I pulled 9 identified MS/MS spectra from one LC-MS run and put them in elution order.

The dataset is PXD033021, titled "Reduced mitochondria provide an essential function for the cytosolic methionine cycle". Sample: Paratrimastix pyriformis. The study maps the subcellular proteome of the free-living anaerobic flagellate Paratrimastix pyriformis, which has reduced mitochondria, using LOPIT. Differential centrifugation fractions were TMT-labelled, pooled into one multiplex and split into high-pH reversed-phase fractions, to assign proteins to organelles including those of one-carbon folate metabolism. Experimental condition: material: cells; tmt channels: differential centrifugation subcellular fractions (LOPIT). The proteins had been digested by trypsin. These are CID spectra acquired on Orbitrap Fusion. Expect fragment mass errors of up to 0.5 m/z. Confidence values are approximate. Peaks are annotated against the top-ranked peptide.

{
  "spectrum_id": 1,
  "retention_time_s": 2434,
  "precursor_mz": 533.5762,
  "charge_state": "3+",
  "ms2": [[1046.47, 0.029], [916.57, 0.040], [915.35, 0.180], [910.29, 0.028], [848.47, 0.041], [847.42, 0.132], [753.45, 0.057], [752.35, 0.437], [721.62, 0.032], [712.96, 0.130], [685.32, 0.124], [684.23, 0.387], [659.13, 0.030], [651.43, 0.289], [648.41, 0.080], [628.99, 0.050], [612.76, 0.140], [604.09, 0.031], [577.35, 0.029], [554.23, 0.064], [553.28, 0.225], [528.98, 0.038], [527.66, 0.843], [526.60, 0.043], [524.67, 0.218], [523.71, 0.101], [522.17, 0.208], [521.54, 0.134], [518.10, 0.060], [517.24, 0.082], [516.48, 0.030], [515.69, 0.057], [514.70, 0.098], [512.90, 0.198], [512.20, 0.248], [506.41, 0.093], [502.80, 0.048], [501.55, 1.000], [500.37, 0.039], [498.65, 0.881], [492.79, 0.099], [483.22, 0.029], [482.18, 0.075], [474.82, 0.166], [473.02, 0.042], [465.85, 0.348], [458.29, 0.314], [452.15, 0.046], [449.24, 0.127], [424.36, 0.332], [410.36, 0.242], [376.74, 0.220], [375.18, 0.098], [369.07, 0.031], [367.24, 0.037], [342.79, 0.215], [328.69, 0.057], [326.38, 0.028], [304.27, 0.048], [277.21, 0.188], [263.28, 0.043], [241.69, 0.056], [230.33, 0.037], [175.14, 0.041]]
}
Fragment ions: 175.14 -> y1; 241.69 -> b2^2+; 277.21 -> b3^2+; 304.27 -> y2; 342.79 -> b4^2+; 367.24 -> b1; 375.18 -> y3; 376.74 -> y6^2+; 424.36 -> b5^2+; 449.24 -> y7-H2O^2+; 458.29 -> y7^2+; 465.85 -> b6-H2O^2+; 474.82 -> b6^2+; 482.18 -> b2; 483.22 -> b2 M+1; 514.70 -> y8-H2O^2+; 522.17 -> y4; 523.71 -> y8^2+; 527.66 -> precursor-H2O^3+; 553.28 -> b3; 554.23 -> b3 M+1; 612.76 -> b8^2+; 648.41 -> b9^2+; 684.23 -> b4; 685.32 -> b4 M+1; 712.96 -> b10^2+; 752.35 -> y6; 753.45 -> y6 M+1; 847.42 -> b5; 848.47 -> b5 M+1; 915.35 -> y7; 1046.47 -> y8
Match: (+229.16)-HDAMYTEM(+15.99)AER (confidence 0.99)

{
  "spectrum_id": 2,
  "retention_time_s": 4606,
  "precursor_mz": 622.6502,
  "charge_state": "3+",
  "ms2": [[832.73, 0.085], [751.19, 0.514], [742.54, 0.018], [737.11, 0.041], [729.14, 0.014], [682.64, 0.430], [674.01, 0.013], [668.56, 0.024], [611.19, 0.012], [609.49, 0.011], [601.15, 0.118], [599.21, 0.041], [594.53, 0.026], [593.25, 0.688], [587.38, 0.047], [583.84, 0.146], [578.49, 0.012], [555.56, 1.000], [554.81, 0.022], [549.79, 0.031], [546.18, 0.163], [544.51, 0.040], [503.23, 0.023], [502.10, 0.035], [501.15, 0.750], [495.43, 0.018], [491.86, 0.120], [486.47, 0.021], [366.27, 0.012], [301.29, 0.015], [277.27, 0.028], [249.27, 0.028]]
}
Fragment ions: 501.15 -> b2 or b10^3+; 544.51 -> b7^2+; 555.56 -> b11^3+; 593.25 -> b12^3+; 601.15 -> b8^2+; 682.64 -> b9^2+; 751.19 -> b10^2+; 832.73 -> b11^2+
Match: (+229.16)-RDETNQNLYHYLA (confidence 0.99)

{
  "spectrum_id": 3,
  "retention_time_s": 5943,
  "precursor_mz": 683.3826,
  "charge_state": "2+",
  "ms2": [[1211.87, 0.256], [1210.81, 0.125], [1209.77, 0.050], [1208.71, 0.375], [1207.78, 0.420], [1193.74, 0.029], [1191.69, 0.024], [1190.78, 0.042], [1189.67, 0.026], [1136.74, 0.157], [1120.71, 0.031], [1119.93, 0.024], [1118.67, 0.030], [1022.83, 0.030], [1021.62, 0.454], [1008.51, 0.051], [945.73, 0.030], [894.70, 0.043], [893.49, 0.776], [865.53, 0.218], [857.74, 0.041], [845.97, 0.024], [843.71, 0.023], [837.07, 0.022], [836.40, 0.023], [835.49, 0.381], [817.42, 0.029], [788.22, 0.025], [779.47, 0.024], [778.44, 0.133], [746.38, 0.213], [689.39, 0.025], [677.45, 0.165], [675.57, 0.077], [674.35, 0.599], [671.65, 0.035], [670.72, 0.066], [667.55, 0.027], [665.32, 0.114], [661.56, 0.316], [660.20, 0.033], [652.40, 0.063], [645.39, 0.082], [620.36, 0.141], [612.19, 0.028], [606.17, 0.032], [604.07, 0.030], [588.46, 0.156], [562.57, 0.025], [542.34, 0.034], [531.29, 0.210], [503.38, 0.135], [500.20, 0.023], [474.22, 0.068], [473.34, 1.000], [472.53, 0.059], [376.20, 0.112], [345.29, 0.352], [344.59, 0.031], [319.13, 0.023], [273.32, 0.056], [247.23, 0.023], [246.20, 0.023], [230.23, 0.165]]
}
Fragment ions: 345.29 -> b1; 376.20 -> y1; 473.34 -> y2; 474.22 -> y2 M+1; 503.38 -> a2; 531.29 -> b2; 588.46 -> b3; 620.36 -> y3; 674.35 -> precursor-H2O^2+; 677.45 -> y4; 689.39 -> b4; 746.38 -> b5; 778.44 -> y5; 779.47 -> y5 M+1; 817.42 -> y6-H2O; 835.49 -> y6; 836.40 -> y6 M+1; 865.53 -> a6; 893.49 -> b6; 1021.62 -> y7
Match: (+229.16)-DWGTGFPK(+229.16) (confidence 0.99)

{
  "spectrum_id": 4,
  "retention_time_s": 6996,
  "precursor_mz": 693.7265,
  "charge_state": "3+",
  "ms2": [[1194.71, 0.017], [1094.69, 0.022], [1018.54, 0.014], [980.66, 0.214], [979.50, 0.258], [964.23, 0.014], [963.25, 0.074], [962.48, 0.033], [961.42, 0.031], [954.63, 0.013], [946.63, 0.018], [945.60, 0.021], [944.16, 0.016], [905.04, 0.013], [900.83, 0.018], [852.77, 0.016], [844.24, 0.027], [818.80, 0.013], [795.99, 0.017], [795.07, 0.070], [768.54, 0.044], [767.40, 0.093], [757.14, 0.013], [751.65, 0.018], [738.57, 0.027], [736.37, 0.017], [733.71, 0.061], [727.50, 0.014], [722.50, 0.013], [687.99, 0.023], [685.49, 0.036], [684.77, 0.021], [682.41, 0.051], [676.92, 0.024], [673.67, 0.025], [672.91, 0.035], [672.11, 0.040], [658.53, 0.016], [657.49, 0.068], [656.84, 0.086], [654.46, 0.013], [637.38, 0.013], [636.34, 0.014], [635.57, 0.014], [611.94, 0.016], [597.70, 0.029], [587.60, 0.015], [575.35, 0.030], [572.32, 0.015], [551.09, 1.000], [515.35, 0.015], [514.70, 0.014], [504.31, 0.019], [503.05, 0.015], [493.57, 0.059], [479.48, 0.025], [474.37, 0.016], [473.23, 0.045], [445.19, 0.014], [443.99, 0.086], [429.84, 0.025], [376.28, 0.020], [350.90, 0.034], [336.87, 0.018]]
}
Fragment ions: 350.90 -> b2^2+; 443.99 -> b3^2+; 493.57 -> b4^2+; 551.09 -> b5^2+; 656.84 -> b7^2+; 687.99 -> precursor-H2O^3+; 767.40 -> y7; 768.54 -> y7 M+1; 962.48 -> y9-NH3; 979.50 -> y9; 1094.69 -> y10
Match: (+229.16)-K(+229.16)LWVDPDASFSLSR (confidence 0.99)

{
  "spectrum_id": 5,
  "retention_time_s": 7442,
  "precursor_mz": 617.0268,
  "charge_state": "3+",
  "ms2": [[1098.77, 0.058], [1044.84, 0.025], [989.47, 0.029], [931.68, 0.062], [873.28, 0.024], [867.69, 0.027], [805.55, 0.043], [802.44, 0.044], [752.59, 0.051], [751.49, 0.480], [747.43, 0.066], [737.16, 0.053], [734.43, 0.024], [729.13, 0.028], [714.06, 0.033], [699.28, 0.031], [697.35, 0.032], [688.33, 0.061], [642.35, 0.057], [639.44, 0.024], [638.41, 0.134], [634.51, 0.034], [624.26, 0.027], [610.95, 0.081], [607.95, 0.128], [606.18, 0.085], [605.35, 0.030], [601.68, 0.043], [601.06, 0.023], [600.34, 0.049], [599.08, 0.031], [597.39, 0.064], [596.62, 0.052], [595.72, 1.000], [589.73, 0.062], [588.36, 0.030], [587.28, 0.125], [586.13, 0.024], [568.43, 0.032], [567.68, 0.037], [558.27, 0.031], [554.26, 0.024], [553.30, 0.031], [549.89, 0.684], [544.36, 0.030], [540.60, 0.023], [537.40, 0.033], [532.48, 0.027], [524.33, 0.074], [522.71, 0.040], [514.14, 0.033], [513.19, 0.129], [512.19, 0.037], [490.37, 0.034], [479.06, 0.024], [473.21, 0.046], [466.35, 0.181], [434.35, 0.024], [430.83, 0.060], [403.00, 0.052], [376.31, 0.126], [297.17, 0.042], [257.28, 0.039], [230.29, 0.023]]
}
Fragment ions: 376.31 -> y1; 466.35 -> b7^2+; 513.19 -> y2; 514.14 -> y2 M+1; 595.72 -> b9-H2O^2+; 610.95 -> precursor-H2O^3+; 642.35 -> y3; 747.43 -> b5; 805.55 -> y4; 931.68 -> b7
Match: (+229.16)-SLGM(+15.99)LIALYEHK(+229.16) (confidence 0.99)

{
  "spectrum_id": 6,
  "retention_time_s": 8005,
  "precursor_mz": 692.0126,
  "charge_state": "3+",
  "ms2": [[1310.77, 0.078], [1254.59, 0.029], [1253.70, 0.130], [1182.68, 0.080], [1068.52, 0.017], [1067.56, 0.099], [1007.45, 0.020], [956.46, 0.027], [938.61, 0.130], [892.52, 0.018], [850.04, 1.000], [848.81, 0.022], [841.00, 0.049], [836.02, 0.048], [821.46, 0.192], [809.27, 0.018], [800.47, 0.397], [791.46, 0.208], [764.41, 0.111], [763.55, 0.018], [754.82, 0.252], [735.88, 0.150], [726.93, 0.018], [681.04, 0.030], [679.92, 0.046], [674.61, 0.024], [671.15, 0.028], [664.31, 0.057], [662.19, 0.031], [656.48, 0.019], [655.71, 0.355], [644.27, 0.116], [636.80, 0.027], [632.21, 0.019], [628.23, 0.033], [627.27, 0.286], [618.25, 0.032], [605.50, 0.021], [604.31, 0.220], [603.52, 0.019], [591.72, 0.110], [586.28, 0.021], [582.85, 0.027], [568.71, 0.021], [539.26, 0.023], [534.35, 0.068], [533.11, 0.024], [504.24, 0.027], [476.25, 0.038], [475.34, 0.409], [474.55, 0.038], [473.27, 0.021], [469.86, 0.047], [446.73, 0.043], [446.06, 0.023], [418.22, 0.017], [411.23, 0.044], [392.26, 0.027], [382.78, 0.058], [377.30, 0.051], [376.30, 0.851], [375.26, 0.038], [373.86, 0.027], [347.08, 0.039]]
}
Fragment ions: 376.30 -> y1; 377.30 -> y1 M+1; 382.78 -> y4^2+; 411.23 -> y5^2+; 446.73 -> y6^2+; 475.34 -> y2; 476.25 -> y2 M+1; 504.24 -> y7^2+; 534.35 -> b7^2+; 568.71 -> y8^2+; 582.85 -> b8-H2O^2+; 591.72 -> b8^2+; 604.31 -> y3; 605.50 -> y3 M+1; 627.27 -> b9^2+; 644.27 -> b4; 655.71 -> b10^2+; 735.88 -> b11^2+; 764.41 -> y4; 791.46 -> b5; 800.47 -> b12^2+; 821.46 -> y5; 850.04 -> b13^2+; 892.52 -> y6; 938.61 -> b6; 1007.45 -> y7; 1067.56 -> b7; 1068.52 -> b7 M+1; 1182.68 -> b8; 1253.70 -> b9; 1254.59 -> b9 M+1; 1310.77 -> b10
Match: (+229.16)-DLGEFFEDAGC(+57.02)EVK(+229.16) (confidence 0.99)

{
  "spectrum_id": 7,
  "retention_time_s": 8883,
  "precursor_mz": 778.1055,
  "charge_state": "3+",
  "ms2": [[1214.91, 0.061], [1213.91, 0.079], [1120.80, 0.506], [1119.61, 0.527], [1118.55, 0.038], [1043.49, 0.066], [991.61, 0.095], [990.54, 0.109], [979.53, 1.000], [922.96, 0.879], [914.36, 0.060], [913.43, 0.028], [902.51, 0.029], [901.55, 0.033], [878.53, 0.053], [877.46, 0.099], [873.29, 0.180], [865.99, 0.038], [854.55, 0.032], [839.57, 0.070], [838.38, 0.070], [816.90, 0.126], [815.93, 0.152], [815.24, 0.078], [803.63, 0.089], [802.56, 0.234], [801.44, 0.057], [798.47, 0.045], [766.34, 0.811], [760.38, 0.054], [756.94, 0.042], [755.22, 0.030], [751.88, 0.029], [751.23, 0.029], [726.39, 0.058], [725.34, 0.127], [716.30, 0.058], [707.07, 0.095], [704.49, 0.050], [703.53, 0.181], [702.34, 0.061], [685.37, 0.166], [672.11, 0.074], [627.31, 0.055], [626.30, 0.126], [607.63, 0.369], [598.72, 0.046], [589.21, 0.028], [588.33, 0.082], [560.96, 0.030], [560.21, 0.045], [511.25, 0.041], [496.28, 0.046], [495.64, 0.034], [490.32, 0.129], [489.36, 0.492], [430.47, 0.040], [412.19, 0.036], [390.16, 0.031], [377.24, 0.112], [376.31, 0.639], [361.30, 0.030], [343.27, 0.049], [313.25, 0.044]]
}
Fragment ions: 376.31 -> y1; 377.24 -> y1 M+1; 390.16 -> b1; 489.36 -> y2; 490.32 -> y2 M+1; 588.33 -> y3; 589.21 -> y3 M+1; 607.63 -> y9^2+; 672.11 -> y10^2+; 703.53 -> y4; 704.49 -> y4 M+1; 756.94 -> b12-H2O^2+; 760.38 -> b5-H2O; 766.34 -> b12^2+; 802.56 -> y5; 803.63 -> y5 M+1; 815.93 -> b13^2+; 873.29 -> b14^2+; 877.46 -> b6; 878.53 -> b6 M+1; 901.55 -> y6; 922.96 -> b15^2+; 990.54 -> b7; 1119.61 -> b8; 1213.91 -> y9; 1214.91 -> y9 M+1
Match: (+229.16)-C(+57.02)PFGSVLEPSQVVDVLK(+229.16) (confidence 0.99)

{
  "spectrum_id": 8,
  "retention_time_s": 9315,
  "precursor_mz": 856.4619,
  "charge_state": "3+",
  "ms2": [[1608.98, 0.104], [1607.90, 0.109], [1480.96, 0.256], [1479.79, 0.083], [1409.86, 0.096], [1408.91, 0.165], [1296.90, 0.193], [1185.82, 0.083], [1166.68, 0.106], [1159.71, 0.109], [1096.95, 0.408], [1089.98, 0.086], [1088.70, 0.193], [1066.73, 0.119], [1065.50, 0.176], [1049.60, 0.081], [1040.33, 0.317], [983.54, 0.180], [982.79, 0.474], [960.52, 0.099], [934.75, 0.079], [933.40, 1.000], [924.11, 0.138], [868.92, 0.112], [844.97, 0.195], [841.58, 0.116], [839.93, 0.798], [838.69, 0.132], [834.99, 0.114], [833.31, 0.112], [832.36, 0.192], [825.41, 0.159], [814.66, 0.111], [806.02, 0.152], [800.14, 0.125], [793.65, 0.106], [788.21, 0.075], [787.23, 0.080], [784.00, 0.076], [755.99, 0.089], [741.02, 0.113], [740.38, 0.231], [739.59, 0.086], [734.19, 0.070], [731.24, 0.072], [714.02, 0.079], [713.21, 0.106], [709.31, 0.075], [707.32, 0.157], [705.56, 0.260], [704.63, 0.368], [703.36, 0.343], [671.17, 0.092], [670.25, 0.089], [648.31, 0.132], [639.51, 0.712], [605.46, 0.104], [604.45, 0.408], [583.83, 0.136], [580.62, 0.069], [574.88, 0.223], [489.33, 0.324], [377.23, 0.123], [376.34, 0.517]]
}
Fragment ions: 376.34 -> y1; 489.33 -> y2; 580.62 -> y8^2+; 604.45 -> y3; 639.51 -> b9-H2O^2+; 648.31 -> b9^2+; 703.36 -> y4; 704.63 -> b10^2+; 731.24 -> b11-H2O^2+; 734.19 -> b4; 740.38 -> b11^2+; 832.36 -> y5; 833.31 -> y5 M+1; 868.92 -> b13^2+; 924.11 -> b14-H2O^2+; 933.40 -> b14^2+; 960.52 -> y6; 982.79 -> b15^2+; 1040.33 -> b16^2+; 1065.50 -> b7; 1088.70 -> y7; 1096.95 -> b17^2+; 1159.71 -> y8; 1166.68 -> b8; 1408.91 -> b10; 1409.86 -> b10 M+1; 1479.79 -> b11; 1607.90 -> b12; 1608.98 -> b12 M+1
Match: (+229.16)-FLDEAM(+15.99)LTELAQQEVDLK(+229.16) (confidence 0.99)

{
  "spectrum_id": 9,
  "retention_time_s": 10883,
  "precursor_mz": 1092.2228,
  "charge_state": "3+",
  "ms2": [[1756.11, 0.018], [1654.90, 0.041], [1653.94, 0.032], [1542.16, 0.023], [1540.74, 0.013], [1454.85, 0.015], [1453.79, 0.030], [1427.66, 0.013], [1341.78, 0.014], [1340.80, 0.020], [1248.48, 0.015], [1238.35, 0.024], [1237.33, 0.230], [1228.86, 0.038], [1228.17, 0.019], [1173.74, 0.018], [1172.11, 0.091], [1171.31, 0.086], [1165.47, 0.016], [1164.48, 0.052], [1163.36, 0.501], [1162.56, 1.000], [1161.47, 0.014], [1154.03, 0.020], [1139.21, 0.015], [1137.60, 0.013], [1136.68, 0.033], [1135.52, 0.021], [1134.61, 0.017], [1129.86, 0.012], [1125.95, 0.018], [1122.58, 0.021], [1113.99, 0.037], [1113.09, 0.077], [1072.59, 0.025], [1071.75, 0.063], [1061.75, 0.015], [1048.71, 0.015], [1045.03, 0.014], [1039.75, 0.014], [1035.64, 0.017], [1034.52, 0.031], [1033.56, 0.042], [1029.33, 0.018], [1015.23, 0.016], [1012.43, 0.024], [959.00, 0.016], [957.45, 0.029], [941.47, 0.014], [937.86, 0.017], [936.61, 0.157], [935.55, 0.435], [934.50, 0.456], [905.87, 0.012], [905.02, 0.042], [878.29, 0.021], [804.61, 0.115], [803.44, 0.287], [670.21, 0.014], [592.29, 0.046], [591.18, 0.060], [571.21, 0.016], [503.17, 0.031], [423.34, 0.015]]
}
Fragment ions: 803.44 -> y7; 804.61 -> y7 M+1; 878.29 -> b16^2+; 934.50 -> y8; 1033.56 -> y9; 1034.52 -> y9 M+1; 1136.68 -> b10; 1137.60 -> b10 M+1; 1162.56 -> b22-H2O^2+; 1171.31 -> b22^2+; 1340.80 -> b12; 1341.78 -> b12 M+1; 1453.79 -> b13; 1454.85 -> b13 M+1; 1653.94 -> b15
Match: (+229.16)-SGFGVDGSSIGFLSITASDLTVMPDPATFR (confidence 0.90)